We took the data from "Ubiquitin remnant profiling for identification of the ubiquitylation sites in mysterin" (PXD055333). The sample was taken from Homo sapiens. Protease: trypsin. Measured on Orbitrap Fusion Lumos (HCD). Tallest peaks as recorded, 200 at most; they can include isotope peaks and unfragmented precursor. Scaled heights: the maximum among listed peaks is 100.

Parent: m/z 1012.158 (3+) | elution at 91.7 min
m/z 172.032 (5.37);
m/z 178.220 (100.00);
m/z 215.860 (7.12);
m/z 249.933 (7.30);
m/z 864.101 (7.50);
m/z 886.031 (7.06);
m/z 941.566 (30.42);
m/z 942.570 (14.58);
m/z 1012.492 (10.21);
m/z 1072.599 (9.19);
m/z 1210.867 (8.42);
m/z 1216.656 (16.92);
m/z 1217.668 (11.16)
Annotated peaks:
- 941.566: y9
- 1072.599: y10 +M
- 1216.656: y12 +GS
- 942.570: y9 iso1
- 1217.668: y12 iso1
Candidate: LK[GG]LEQDMTTVDEGDEGSMPADIATLLK [low]
Neutral mass: 3033.452 Da